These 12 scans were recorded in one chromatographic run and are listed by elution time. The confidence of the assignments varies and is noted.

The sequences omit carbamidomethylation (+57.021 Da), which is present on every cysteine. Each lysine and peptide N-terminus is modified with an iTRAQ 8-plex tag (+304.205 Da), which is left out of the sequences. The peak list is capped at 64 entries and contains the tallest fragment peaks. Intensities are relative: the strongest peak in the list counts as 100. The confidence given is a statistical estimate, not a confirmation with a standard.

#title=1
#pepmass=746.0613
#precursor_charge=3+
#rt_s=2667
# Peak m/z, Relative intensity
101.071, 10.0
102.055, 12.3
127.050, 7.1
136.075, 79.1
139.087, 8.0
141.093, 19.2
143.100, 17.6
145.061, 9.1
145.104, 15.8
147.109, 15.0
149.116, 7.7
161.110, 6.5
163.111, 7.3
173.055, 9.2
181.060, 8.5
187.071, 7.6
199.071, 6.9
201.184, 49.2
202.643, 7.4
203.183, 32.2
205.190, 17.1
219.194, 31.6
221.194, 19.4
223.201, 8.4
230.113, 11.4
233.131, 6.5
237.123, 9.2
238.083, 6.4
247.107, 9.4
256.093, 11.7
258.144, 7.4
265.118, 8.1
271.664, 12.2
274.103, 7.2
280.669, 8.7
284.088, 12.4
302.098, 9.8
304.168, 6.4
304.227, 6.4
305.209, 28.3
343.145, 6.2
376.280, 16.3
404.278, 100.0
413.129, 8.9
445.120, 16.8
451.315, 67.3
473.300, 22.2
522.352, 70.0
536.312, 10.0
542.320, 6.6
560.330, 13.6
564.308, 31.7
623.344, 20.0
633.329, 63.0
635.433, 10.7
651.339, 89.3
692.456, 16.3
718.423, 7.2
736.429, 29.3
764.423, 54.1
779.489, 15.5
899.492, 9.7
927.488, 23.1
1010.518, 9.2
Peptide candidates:
#1 VCSIYTQN(deam)GESGLAK: 0.85
Calculated mass: 2235.1667 Da
Fragment annotation: y1 451.315; y2 522.352; y3 635.433; y4 692.456; y5 779.489; b1 404.278; b2 564.308; b3 651.339; b4 764.423; b5 927.488; b3-H2O 633.329; b6-H2O 1010.518; a1 376.280; a2 536.312; a3 623.344; a4 736.429; a5 899.492; int(SG-H2O) 127.050; int(SG) 145.061; int(N(deam)G) 173.055; int(GE) 187.071; int(TQ) 230.113; int(YT-CO) 237.123; int(YT-H2O) 247.107; int(GES-H2O) 256.093; int(SGL) 258.144; int(YT) 265.118; int(GES) 274.103; int(N(deam)GE-H2O) 284.088; int(N(deam)GE) 302.098; Imm-Q 101.071; Imm-E 102.055; Imm-Y 136.075; tag ion 305.209

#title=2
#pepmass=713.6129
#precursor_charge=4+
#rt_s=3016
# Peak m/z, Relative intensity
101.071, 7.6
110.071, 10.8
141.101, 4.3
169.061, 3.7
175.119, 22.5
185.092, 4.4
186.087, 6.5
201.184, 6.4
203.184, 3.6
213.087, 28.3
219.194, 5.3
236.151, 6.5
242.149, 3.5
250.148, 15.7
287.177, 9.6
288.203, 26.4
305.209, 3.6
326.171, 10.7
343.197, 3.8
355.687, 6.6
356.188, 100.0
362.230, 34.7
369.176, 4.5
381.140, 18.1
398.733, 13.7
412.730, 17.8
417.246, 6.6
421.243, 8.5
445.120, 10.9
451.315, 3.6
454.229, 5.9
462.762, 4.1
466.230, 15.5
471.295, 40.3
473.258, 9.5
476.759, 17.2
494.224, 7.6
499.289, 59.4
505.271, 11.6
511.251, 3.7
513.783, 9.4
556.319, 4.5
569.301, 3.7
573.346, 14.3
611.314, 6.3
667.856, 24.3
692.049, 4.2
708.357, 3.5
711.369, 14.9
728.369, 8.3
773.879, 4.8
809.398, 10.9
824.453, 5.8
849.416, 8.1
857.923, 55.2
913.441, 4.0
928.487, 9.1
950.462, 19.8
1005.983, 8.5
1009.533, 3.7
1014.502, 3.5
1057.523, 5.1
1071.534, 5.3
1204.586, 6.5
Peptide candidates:
#1 GHPDLQGQPAD(-h2o)DIFESIGDRELR: 0.45
#2 GHPDLQGQPADD(-h2o)IFESIGDRELR: 0.45
The site of the modification is ambiguous.
Fragment annotation for the leading candidate: y1 175.119; y2 288.203; y3 417.246; y4 573.346; y4++ 287.177; y8++ 473.258; y10++ 611.314; y11++ 667.856; y13++ 773.879; y14++ 809.398; y15++ 857.923; y17++ 950.462; y18++ 1014.502; b1 362.230; b2 499.289; b2++ 250.148; b4 711.369; b4++ 356.188; b5 824.453; b5++ 412.730; b6++ 476.759; b7 1009.533; b7++ 505.271; b8++ 569.301; y4-NH3 556.319; y6-NH3 728.369; y8-NH3 928.487; y9-NH3 1057.523; y10-NH3 1204.586; y15-NH3++ 849.416; y16-NH3++ 913.441; y18-NH3++ 1005.983; a2 471.295; int(AD(-h2o)) 169.061; int(PD-CO) 185.092; int(QG) 186.087; int(PD) 213.087; int(LQ) 242.149; int(PDL) 326.171; int(PAD(-h2o)D) 381.140; int(PDLQ) 454.229; int(PAD(-h2o)DI) 494.224; int(PDLQG) 511.251; Imm-Q 101.071; Imm-H 110.071; tag ion 305.209

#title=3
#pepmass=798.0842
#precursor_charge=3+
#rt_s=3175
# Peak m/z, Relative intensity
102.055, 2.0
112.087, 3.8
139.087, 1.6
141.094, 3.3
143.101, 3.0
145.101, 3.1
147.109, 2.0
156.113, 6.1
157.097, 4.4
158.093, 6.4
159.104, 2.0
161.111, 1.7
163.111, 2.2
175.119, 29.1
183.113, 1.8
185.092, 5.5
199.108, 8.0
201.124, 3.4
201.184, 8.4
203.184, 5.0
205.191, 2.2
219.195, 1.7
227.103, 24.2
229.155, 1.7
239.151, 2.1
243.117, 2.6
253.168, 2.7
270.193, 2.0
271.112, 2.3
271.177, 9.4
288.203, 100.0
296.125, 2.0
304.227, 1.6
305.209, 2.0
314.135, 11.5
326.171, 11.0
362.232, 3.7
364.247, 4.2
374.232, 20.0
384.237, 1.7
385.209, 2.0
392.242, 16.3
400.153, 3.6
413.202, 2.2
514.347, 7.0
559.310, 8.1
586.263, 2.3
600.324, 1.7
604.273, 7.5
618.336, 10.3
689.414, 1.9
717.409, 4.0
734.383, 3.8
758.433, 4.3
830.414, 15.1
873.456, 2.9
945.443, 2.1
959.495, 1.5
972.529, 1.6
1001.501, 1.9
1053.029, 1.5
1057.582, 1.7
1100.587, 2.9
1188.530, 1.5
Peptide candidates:
#1 SPEVLSGGEDGAVRLW(diox)DLR: 0.40
Fragment annotation: y1 175.119; y2 288.203; y5 734.383; y9++ 559.310; b1 392.242; b3 618.336; b4 717.409; b17++ 1053.029; y1-NH3 158.093; y2-H2O 270.193; y2-NH3 271.177; y4-NH3 604.273; y6-NH3 873.456; y7-NH3 972.529; y9-NH3 1100.587; b3-H2O 600.324; a1 364.247; a4 689.414; int(LS-H2O) 183.113; int(PE-CO) 199.108; int(LS) 201.124; int(PE) 227.103; int(PEV) 326.171; int(GAVR) 384.237; Imm-E 102.055; Imm-R-NH3 112.087; tag ion 305.209

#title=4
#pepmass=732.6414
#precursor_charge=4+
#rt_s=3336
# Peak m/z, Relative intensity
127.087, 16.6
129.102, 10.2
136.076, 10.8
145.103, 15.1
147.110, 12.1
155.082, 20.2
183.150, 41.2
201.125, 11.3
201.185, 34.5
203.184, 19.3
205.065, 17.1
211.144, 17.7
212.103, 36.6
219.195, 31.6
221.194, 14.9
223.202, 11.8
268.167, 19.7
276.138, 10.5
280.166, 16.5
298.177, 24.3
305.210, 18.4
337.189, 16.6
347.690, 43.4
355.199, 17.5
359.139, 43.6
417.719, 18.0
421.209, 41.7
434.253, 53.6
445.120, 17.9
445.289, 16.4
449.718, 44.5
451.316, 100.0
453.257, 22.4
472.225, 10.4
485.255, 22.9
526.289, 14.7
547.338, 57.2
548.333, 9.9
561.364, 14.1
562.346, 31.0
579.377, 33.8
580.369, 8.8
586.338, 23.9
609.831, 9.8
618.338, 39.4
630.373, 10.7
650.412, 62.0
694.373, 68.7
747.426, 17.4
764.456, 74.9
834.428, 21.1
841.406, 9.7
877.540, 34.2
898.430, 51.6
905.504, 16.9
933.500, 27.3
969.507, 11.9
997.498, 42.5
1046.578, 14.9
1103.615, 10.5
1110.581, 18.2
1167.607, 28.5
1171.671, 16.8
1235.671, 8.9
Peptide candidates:
#1 ELM(diox)MGVLGPLSIDPNM(ox)LNAQK: 0.45
#2 ELMM(diox)GVLGPLSIDPNM(ox)LNAQK: 0.30
#3 ELM(diox)MGVLGPLSIDP(ox)NMLNAQK: 0.15
The site of the modification is ambiguous.
Fragment annotation for the leading candidate: y1 451.316; y2 579.377; y3 650.412; y4 764.456; y5 877.540; y8 1235.671; y8++ 618.338; b1 434.253; b2 547.338; b4 841.406; b5 898.430; b6 997.498; b7 1110.581; b8 1167.607; y2-H2O 561.364; y2-NH3 562.346; y4-NH3 747.426; y8-CH4SO 1171.671; y8-CH4SO++ 586.338; y8-NH3++ 609.831; a6 969.507; int(GP-CO) 127.087; int(GP) 155.082; int(PL-CO) 183.150; int(LS) 201.125; int(PL) 211.144; int(PN) 212.103; int(LGP) 268.167; int(PLS-H2O) 280.166; int(PLS) 298.177; int(GPLS) 355.199; int(PNM(ox)) 359.139; int(PNM(ox)L) 472.225; int(PLSID) 526.289; tag ion 305.210; b2 isotope 548.333

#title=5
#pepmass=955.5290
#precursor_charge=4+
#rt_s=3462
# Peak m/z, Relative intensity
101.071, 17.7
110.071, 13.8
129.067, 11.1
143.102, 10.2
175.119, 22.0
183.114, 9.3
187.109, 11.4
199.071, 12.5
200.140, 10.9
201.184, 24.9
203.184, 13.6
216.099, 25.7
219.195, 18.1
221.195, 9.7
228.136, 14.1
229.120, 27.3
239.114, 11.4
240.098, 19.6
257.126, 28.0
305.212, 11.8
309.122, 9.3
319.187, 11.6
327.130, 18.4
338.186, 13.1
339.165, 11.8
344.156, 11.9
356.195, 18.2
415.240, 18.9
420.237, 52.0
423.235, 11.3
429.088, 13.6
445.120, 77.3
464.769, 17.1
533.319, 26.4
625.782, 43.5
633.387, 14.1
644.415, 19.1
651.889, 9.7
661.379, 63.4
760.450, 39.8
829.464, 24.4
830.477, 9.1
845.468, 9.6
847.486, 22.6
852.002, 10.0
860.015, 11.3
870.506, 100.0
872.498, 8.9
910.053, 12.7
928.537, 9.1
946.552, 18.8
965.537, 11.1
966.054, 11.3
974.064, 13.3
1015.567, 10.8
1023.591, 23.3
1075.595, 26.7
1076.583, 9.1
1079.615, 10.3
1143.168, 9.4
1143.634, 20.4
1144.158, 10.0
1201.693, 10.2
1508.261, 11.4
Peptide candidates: no confident match

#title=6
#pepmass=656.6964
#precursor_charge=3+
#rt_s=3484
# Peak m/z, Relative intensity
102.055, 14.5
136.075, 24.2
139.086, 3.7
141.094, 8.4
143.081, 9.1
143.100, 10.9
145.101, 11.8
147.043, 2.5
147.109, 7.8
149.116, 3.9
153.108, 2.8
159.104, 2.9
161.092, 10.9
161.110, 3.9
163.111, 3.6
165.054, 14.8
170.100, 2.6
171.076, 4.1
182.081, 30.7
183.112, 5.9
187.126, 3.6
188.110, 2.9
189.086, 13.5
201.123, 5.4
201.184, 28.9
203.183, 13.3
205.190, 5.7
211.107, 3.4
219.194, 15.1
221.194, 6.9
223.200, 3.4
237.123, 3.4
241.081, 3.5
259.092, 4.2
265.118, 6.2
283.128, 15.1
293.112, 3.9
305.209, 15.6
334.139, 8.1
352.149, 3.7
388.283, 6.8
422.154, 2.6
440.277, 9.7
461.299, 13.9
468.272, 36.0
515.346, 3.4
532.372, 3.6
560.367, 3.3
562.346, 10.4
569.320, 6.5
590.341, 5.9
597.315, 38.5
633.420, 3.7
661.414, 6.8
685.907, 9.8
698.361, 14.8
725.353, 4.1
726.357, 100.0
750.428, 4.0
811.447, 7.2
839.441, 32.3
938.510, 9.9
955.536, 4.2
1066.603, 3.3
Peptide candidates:
#1 YEEIVKEVSTY: 0.99
Calculated mass: 1967.0713 Da
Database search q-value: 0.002
Cleavage: one end was not made by the enzyme
Fragment annotation: y1 182.081; y2 283.128; b1 468.272; b2 597.315; b3 726.357; b4 839.441; b5 938.510; b6++ 685.907; b7++ 750.428; y2-H2O 265.118; y3-H2O 352.149; a1 440.277; a2 569.320; a3 698.361; a4 811.447; int(ST-CO) 161.092; int(ST-H2O) 171.076; int(ST) 189.086; int(EE-H2O) 241.081; int(EE) 259.092; int(VK) 532.372; int(KE) 562.346; int(VKE) 661.414; Imm-E 102.055; Imm-Y 136.075; tag ion 305.209

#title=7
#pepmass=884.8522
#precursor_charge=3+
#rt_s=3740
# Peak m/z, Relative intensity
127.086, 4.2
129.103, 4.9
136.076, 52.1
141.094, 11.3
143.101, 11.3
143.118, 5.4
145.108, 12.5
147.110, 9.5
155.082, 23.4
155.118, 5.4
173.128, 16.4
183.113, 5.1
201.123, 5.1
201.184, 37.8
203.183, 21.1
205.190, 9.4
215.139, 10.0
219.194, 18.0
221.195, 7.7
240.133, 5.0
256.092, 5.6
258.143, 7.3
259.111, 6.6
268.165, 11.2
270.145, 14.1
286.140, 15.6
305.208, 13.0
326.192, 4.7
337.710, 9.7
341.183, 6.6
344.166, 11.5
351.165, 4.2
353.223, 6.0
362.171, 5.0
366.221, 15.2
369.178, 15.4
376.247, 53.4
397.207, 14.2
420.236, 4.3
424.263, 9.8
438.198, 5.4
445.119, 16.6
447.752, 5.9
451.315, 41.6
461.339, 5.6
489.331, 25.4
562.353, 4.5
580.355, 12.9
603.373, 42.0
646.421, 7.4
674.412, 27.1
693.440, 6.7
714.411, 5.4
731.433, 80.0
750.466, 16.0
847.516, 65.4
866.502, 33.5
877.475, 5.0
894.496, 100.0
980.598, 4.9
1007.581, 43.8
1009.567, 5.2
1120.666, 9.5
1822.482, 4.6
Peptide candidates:
#1 ALNAGYILN(deam)GLTVSIPGLEK: 0.90
Calculated mass: 2651.5359 Da
Fragment annotation: y1 451.315; y2 580.355; y3 693.440; y4 750.466; y5 847.516; y5++ 424.263; b1 376.247; b2 489.331; b3 603.373; b4 674.412; b5 731.433; b6 894.496; b7 1007.581; b8 1120.666; y2-H2O 562.353; b5-NH3 714.411; b6-NH3 877.475; a2 461.339; a4 646.421; a6 866.502; int(PG-CO) 127.086; int(PG) 155.082; int(TV-CO) 173.128; int(TV-H2O) 183.113; int(TV) 201.123; int(LT) 215.139; int(IPG) 268.165; int(LN(deam)G) 286.140; int(PGLE) 397.207; Imm-Y 136.076; tag ion 305.208

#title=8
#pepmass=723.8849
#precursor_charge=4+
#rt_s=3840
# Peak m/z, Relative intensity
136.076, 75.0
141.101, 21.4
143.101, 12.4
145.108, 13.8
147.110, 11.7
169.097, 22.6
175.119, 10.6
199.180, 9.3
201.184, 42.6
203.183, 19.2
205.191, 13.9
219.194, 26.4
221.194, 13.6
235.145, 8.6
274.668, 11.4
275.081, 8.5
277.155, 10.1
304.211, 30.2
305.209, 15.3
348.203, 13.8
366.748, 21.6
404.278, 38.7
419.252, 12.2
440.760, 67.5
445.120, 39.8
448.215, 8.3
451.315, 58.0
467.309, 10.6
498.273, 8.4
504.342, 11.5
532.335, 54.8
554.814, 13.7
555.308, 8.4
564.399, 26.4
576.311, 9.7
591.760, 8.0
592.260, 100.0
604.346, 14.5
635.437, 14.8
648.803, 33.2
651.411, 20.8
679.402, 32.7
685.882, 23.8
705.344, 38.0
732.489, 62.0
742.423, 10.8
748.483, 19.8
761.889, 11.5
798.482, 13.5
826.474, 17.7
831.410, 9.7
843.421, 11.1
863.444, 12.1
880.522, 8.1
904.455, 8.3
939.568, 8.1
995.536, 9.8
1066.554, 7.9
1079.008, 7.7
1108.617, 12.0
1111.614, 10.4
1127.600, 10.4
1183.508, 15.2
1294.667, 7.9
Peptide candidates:
#1 SYFENTDILIYVIDSADRK with a sodium ion in place of a proton (+21.982 Da) (unlocalised): 0.90
Fragment annotation: y1 451.315; y2++ 304.211; y5 880.522; y5++ 440.760; y6 995.536; y6++ 498.273; y7 1108.617; y7++ 554.814; y8++ 604.346; y9++ 685.882; y10++ 742.423; b2 555.308; b4 831.410; b7 1183.508; Imm-Y 136.076; tag ion 305.209

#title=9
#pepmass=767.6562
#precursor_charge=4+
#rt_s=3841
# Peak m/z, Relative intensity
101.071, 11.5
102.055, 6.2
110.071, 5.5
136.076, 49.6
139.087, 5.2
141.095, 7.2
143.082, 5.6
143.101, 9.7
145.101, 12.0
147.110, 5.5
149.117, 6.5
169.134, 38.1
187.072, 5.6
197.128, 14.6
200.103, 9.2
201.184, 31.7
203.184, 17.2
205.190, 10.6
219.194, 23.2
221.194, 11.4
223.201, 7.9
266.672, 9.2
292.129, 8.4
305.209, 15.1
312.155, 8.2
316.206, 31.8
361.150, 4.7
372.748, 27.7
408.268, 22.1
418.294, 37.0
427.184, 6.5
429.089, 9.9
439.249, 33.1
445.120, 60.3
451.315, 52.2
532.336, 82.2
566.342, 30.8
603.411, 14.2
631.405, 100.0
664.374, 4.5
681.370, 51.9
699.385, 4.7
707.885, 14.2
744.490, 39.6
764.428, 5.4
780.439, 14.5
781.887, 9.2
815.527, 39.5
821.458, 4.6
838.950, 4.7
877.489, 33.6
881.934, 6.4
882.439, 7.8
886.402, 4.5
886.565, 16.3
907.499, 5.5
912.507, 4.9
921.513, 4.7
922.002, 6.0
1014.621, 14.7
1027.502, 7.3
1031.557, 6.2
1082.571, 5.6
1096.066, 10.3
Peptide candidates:
#1 INVLAAQYQSLLNSYGEPVDDK plus a sodium ion in place of a proton (+21.982 Da), site not determined: 0.90
Fragment annotation: y1 451.315; y2 566.342; y3 681.370; y4 780.439; y5 877.489; y5++ 439.249; y11++ 781.887; y13++ 881.934; y15++ 1027.502; b1 418.294; b2 532.336; b3 631.405; b4 744.490; b5 815.527; b6 886.565; b7 1014.621; a3 603.411; int(AA) 143.082; int(PV-CO) 169.134; int(PV) 197.128; int(AQ) 200.103; int(QY) 292.129; int(PVD) 312.155; int(PVDD) 427.184; Imm-Q 101.071; Imm-Y 136.076; tag ion 305.209; y13++ isotope 882.439

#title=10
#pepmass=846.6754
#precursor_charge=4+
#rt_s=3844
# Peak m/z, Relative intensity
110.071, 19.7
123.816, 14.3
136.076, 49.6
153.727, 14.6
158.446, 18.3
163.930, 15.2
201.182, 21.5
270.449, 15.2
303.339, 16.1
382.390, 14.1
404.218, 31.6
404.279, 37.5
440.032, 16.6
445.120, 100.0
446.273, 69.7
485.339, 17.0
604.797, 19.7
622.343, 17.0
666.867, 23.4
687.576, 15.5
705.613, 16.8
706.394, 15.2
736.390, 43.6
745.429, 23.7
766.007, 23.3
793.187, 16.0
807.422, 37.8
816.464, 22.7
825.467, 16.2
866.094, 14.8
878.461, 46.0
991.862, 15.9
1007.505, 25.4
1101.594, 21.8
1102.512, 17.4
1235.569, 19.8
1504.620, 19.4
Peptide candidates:
#1 VW(diox)NAAENSYVETLFGHQDAVAALDALSR: 0.40
Fragment annotation: y4 446.273; y7 745.429; y8 816.464; y11 1101.594; b1 404.279; b2 622.343; b3 736.390; b4 807.422; b5 878.461; b6 1007.505; Imm-H 110.071; Imm-Y 136.076

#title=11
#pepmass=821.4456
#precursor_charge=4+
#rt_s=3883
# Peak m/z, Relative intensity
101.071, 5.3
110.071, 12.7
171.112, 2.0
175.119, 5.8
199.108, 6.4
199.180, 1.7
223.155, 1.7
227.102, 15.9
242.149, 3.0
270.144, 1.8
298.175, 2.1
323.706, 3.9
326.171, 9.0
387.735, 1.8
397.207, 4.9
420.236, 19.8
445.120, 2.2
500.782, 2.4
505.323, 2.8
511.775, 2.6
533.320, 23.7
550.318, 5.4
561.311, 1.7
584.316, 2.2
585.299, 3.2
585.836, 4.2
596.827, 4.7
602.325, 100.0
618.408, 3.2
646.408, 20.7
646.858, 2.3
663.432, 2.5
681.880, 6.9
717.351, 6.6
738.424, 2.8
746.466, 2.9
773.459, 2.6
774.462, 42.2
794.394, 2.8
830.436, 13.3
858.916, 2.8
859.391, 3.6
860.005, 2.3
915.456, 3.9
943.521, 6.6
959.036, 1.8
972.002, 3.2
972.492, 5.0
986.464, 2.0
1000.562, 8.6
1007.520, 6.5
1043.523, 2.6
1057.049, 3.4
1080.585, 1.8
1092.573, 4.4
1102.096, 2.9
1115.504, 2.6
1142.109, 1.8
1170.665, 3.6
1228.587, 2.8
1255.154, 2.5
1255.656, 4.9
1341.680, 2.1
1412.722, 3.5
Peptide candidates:
#1 DLLQPEVAVALLEAQAGTGHIIDPATSAR plus a sodium ion in place of a proton (+21.982 Da), site not determined: 0.90
Fragment annotation: y1 175.119; y6 602.325; y7 717.351; y8 830.436; y9 943.521; y10 1080.585; y17++ 858.916; y18++ 915.456; y19++ 972.002; y20++ 1007.520; y21++ 1057.049; y22++ 1092.573; y23++ 1142.109; y25++ 1255.154; b1 420.236; b2 533.320; b3 646.408; b4 774.462; b6 1000.562; b8 1170.665; y6-H2O 584.316; y6-NH3 585.299; a3 618.408; a4 746.466; int(VA) 171.112; int(PE-CO) 199.108; int(PE) 227.102; int(LQ) 242.149; int(PAT) 270.144; int(PEV) 326.171; int(PEVA) 397.207; Imm-Q 101.071; Imm-H 110.071; y19++ isotope 972.492; y25++ isotope 1255.656

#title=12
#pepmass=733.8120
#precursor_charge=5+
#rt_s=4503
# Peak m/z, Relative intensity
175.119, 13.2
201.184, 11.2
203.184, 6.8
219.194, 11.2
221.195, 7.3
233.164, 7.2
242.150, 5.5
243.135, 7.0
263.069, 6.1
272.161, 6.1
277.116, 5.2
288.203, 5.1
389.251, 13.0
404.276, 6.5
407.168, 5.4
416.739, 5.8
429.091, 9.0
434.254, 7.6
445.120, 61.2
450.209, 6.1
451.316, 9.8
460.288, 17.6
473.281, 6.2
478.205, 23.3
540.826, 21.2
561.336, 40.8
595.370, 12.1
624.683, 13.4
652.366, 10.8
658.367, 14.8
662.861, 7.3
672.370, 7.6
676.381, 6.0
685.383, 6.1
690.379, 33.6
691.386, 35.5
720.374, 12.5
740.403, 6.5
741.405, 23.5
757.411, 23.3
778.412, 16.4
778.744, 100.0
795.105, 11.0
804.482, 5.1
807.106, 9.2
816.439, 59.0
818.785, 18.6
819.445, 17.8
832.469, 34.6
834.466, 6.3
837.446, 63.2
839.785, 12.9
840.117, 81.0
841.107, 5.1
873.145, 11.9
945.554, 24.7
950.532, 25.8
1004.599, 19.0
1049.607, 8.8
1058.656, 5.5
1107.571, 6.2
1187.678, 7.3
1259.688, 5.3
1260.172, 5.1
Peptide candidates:
#1 ELEGVILELQEQLTGLIPGDHAPLAQGSK selected as M+1: 0.85
Calculated mass: 3663.0345 Da
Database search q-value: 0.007
Fragment annotation: y1 451.316; y3 595.370; y7 1004.599; y12++ 741.405; b1 434.254; b3 676.381; b5 832.469; b6 945.554; b8 1187.678; b3-H2O 658.367; a5 804.482

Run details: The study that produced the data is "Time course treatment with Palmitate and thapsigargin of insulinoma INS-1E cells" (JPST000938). The sample was taken from Rattus rattus. Conditions of this sample: material: INS-1E insulinoma cells; strain: INS-1E. Cleavage enzyme: trypsin. Setup: LTQ Orbitrap Velos, HCD.